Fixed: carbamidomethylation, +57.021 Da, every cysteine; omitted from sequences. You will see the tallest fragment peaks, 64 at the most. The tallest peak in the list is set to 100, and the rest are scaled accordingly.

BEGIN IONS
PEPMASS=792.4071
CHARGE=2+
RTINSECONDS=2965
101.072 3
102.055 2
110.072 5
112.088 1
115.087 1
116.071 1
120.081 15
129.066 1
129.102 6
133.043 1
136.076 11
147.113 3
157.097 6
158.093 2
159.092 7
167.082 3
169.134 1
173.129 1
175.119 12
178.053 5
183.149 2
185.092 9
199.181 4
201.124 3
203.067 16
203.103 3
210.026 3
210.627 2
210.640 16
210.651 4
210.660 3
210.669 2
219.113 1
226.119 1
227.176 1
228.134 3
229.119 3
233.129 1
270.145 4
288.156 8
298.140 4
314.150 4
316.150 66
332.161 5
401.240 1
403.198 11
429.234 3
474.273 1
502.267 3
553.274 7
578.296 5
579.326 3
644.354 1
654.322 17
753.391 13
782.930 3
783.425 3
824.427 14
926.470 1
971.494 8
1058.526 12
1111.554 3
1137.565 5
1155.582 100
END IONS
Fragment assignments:
imm. R-NH3 112.088
imm. F 120.081
imm. Y 136.076
int. PS-CO 157.097
y1-NH3 158.093
int. PS-H2O 167.082
int. VT-CO 173.129
y1 175.119
int. PS 185.092
int. LL-CO 199.181
int. VT 201.124
b2 203.067
int. FA 219.113
int. LL 227.176
int. DL 229.119
a3 288.156
b3-H2O 298.140
int. PSF-H2O 314.150
b3 316.150
int. PSF 332.161
a4 401.240
int. PSFA 403.198
b4 429.234
int. PSFAV 502.267
y5 553.274
y11²⁺ 578.296
y6 654.322
y7 753.391
y8 824.427
y9 971.494
y10 1058.526
y11-H2O 1137.565
y11 1155.582
ID: SDLLPSFAVTGGTYR
ID confidence: high
Elemental formula: C71H110N18O23 | Calculated mass: 1582.7991 Da | Precursor mass error: +0.3 ppm | Backbone bonds with an ion: 10 of 14 | Precursor neutral mass: 1582.800 Da | Order not shown by the fragments: S1-D2, G11-Y14

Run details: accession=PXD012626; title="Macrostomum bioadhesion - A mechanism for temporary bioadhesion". The sample analysed here came from Macrostomum lignano. The study identifies the proteins behind temporary adhesion in the flatworm Macrostomum lignano. Adhesive footprints from intact and tail-amputated worms, deglycosylated tail tissue, and lectin PNA pull-downs with blocked-lectin controls were analysed by LC-MS/MS after digestion with different proteases. Sample conditions: strain: DV1; material: tail tissue; extract: deglycosylated. The proteins were cleaved with trypsin. Precursors were fragmented using HCD; instrument: Q Exactive.